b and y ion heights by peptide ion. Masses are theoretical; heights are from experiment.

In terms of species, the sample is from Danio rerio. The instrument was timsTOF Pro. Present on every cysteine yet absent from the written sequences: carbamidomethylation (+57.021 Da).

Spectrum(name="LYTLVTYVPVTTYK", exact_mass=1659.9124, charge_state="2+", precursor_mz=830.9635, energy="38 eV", data=[(277.155, 46, "b2"), (310.176, 81, "y2"), (378.202, 36, "b3"), (411.224, 72, "y3"), (491.286, 100, "b4"), (512.271, 9, "y4"), (590.355, 59, "b5"), (611.340, 8, "y5"), (691.403, 35, "b6"), (708.393, 64, "y6"), (807.461, 31, "y7"), (970.524, 53, "y8"), (1071.572, 18, "y9"), (1170.641, 13, "y10")])

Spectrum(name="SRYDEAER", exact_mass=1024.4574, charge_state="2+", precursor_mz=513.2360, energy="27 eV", data=[(375.199, 42, "y3"), (407.204, 44, "b3"), (504.241, 98, "y4"), (522.231, 76, "b4"), (619.268, 47, "y5"), (651.273, 75, "b5"), (722.310, 20, "b6"), (782.332, 100, "y6"), (851.353, 42, "b7")])

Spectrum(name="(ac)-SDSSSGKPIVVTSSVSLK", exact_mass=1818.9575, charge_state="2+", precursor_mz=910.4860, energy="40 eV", data=[(245.077, 43, "b2"), (332.109, 85, "b3"), (347.229, 77, "y3"), (419.141, 80, "b4"), (446.297, 17, "y4"), (506.173, 52, "b5"), (533.329, 94, "y5"), (563.194, 74, "b6"), (691.289, 13, "b7"), (721.409, 13, "y7"), (788.342, 100, "b8"), (820.477, 51, "y8"), (901.426, 13, "b9"), (919.546, 67, "y9"), (1000.495, 13, "b10"), (1099.563, 71, "b11"), (1129.683, 14, "y11")])

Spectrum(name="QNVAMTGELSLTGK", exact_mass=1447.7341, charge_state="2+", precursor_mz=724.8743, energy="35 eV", data=[(243.109, 44, "b2"), (305.182, 63, "y3"), (342.177, 60, "b3"), (413.214, 93, "b4"), (418.266, 38, "y4"), (505.298, 35, "y5"), (544.255, 12, "b5"), (618.382, 62, "y6"), (645.302, 12, "b6"), (702.324, 33, "b7"), (747.425, 41, "y7"), (804.446, 50, "y8"), (831.367, 30, "b8"), (905.494, 72, "y9"), (1036.534, 41, "y10"), (1107.571, 46, "y11"), (1206.640, 100, "y12")])

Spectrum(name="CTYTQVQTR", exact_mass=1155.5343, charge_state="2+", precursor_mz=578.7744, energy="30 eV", data=[(262.086, 100, "b2"), (276.167, 33, "y2"), (404.225, 90, "y3"), (425.149, 63, "b3"), (503.294, 81, "y4"), (526.197, 11, "b4"), (631.352, 44, "y5"), (654.255, 34, "b5"), (732.400, 58, "y6"), (895.463, 12, "y7"), (996.511, 41, "y8")])